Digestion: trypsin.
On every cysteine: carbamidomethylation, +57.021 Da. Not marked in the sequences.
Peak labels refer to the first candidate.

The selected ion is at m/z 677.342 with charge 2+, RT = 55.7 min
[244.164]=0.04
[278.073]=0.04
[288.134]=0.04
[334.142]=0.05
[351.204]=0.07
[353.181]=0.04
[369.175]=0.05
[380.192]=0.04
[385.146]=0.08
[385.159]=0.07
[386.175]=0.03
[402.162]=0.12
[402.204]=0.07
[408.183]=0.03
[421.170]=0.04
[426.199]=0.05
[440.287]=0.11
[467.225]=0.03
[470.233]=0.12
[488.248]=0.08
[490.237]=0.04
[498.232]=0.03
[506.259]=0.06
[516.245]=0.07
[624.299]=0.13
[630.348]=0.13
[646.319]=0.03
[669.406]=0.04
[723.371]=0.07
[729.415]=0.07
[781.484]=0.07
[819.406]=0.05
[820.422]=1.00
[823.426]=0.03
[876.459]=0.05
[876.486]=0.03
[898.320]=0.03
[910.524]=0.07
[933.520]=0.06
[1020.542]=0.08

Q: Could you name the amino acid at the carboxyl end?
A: K (lysine).

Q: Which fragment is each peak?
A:
351.204,y3
624.299,y6
723.371,y7
820.422,y8
933.520,y9
1020.542,y10
334.142,b3
421.170,b4
353.181,y7-H2O^2+
402.204,y8-NH3^2+
516.245,b5-H2O

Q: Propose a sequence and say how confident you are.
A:
  EGFSIPVSADGFK	confident, 99%

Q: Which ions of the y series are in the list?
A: y3, y6, y7, y8, y9 and y10.

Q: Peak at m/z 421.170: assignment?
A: Peak at m/z 421.170, assigned b4: the first 4 residues (EGFS), charge 1+.